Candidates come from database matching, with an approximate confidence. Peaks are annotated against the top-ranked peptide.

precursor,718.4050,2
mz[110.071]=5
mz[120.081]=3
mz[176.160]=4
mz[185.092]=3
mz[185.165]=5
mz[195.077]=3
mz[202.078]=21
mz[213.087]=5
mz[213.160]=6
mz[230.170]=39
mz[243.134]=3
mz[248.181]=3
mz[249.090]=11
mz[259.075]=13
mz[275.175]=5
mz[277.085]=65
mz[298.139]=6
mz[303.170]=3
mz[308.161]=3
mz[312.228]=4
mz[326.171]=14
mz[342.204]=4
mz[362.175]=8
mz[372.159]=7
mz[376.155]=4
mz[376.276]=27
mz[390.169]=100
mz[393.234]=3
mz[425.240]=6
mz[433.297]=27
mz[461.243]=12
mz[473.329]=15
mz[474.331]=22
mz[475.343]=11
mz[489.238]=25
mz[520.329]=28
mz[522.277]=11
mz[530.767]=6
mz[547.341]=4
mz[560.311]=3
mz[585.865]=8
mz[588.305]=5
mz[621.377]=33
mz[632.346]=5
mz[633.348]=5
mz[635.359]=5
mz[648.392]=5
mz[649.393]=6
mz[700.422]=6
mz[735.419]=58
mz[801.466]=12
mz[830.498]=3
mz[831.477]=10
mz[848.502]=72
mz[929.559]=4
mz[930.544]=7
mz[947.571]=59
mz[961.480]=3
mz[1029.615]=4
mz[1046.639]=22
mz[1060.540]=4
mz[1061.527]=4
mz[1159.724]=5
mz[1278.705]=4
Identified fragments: y1 (376.276), y2 (433.297), y3 (520.329), y4 (621.377), y5 (735.419), y6 (848.502), y7 (947.571), y8 (1046.639), y9 (1159.724), b2 (277.085), b3 (390.169), b4 (489.238), b5 (588.305), b10 (1060.540), y6-H2O (830.498), y6-NH3 (831.477), y7-H2O (929.559), y7-NH3 (930.544), y8-NH3 (1029.615), b2-CH4SO (213.087), b2-H2O (259.075), b3-CH4SO (326.171), b3-H2O (372.159), b4-CH4SO (425.240), a2 (249.090), a3 (362.175), a4 (461.243), a5 (560.311), int. LV-CO (185.165), int. LV (213.160), int. EL (243.134), int. LVV (312.228), int. ELV (342.204), tag ion (230.170)
Ranking:
1) M[+15.9949]ELVVLNTSGK[+229.1629] (very high)
Formula: C59[13C]4H111N14[15N]O20S
Monoisotopic mass: 1434.7955 Da
Precursor error: -0.0 ppm
Explained intensity: 78%
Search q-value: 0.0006
Neutral mass: 1434.795 Da
Residues the ladder does not order: M1-E2

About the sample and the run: The sample material stems from Chryseobacterium sp. P567. A doxycycline-degrading bacterium, Chryseobacterium sp. WX1, was studied to understand the molecular basis of doxycycline degradation. Cells were grown in triplicate in degradation medium with or without doxycycline (50 mg/L) for 24 h, and proteomes were compared by TMT-labelled quantitative proteomics, with the pooled TMT sample fractionated into 14 runs. The sample: strain: WX1; material: cells; time: 24 h; medium: doxycycline degradation medium. Proteins were cut into peptides with trypsin. Spectra were recorded on Orbitrap Exploris 480 using HCD fragmentation.